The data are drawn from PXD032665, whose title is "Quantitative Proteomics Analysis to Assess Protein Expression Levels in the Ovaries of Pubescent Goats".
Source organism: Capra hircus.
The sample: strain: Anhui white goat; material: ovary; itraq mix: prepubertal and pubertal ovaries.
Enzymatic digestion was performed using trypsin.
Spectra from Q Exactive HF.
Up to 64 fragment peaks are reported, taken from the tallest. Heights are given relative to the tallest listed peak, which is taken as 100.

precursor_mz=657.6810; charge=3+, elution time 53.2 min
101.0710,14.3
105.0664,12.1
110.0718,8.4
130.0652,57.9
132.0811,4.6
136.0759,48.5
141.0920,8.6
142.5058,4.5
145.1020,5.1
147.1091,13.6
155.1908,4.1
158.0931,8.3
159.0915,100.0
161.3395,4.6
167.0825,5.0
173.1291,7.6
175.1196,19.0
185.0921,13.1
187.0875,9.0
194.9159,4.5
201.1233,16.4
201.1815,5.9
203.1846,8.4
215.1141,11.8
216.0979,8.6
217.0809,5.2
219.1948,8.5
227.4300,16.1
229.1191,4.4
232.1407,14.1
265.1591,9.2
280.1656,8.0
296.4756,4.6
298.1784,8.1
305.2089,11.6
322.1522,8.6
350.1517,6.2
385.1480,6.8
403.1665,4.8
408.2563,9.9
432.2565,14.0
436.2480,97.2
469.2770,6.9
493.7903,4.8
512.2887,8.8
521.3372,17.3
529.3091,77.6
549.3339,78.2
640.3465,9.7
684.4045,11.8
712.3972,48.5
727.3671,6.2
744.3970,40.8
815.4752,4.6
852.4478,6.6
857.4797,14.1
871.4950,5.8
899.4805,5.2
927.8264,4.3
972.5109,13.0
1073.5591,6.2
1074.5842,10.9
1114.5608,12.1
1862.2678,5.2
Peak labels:
y1 175.12
y2 232.14
y4 432.26
y5 529.31
y5²⁺ 265.16
y7 744.40
y8 857.48
y9 972.51
y10 1073.56
b1 436.25
b2 549.33
b3 712.40
b6 1114.56
y1-NH3 158.09
y2-NH3 215.11
y5-NH3 512.29
y6-NH3 640.35
y7-NH3 727.37
a1 408.26
a2 521.34
a3 684.40
int. PS-H2O 167.08
int. IS-CO 173.13
int. PS 185.09
int. IS 201.12
int. SQ 216.10
int. TD 217.08
int. DI 229.12
int. PSI-H2O 280.17
int. PSI 298.18
int. YW-CO 322.15
int. YW 350.15
Q immonium 101.07
Y immonium 136.08
W immonium 159.09
Candidate: [iTRAQ8plex]-MIYWTDISQPSIGR (confidence 0.99)
PTMs: an iTRAQ 8-plex tag on the N-terminus | Calculated mass: 1970.0238 Da | Precursor error: -1.4 ppm | Matched intensity: 75% | Bonds covered: 11 of 13 | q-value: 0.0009 | Observed mass: 1970.021 Da | Residues the ladder does not order: S8-Q9, S11-I12